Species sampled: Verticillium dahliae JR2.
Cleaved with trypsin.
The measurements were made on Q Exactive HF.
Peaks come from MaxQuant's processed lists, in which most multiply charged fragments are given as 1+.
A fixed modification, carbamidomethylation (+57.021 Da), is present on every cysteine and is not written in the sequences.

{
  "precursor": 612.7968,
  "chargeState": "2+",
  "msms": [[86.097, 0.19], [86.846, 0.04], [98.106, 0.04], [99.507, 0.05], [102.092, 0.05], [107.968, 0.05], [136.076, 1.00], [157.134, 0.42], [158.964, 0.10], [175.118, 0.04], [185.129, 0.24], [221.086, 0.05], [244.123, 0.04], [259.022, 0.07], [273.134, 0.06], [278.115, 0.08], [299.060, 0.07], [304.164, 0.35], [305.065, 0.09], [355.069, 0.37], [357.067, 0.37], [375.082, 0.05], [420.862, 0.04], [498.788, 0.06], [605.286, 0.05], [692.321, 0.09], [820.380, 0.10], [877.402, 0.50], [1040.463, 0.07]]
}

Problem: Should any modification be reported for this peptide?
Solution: No modifications to list.

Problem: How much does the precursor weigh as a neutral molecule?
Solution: 1223.579 Da, which is the difference m/z − 1.00728 multiplied by 2.

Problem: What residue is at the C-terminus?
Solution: Arginine, written R.

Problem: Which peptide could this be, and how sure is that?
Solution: ALYGGASSVDER
Posterior probability: 0.99

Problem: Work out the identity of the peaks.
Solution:
ion	m/z
y1 +R	175.12
y2 +E	304.16
y5 +SVD	605.29
y6 +S	692.32
y8 +GA	820.38
y9 +G	877.40
y10 +Y	1040.46
b2 +AL	185.13
a2	157.13
internal-YGG	278.12
L/I immonium	86.10
Y immonium	136.08

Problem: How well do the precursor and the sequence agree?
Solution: Expected m/z 612.7964; deviation +0.7 ppm.